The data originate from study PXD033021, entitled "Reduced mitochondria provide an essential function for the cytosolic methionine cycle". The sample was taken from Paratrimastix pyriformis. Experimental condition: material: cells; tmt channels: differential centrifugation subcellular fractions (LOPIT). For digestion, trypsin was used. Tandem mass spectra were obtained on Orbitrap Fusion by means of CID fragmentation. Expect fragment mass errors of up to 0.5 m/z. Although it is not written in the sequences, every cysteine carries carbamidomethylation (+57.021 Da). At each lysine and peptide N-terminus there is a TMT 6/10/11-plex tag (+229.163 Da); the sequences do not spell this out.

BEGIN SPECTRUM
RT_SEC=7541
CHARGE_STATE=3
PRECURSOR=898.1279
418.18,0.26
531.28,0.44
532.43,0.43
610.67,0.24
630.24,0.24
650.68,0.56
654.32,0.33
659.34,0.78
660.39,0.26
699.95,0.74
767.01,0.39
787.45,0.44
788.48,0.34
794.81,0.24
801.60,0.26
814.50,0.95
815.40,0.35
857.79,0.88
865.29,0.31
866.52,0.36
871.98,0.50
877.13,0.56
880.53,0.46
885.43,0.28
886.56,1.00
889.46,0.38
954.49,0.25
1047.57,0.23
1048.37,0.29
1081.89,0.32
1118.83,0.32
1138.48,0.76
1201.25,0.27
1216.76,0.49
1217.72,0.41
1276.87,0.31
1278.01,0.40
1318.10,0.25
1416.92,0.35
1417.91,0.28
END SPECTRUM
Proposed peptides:
* VDALGESTDVTVGTAM(ox)LQQLENR, secure, 99%
PTMs: oxidation on M16
Chemical formula: C109[13C]4H191N30[15N]O42S
Theoretical neutral mass: 2691.3588 Da
Error: +1.1 ppm
Matched intensity: 43%
Cleavages seen: 9 of 22
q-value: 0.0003
Protein match: Nucleolar protein 58 (PAPYR_4660, A0ABQ8URK7)
Residues: 366-388
Stretches of unproven order: V1-E6, S7-V10, T11-V12, T14-A15, M16-L17, E21-R23
Peak annotations: {"y3": 418.18, "y4": 531.28, "y10^2": 610.67, "y5": 659.34, "y5 isotope": 660.39, "b12-H2O^2": 699.95, "y6": 787.45, "b6": 814.50, "b6 isotope": 815.40, "y8": 1047.57, "b19^2": 1081.89, "b20^2": 1138.48, "b10": 1216.76, "b10 isotope": 1217.72, "b12": 1416.92, "b12 isotope": 1417.91}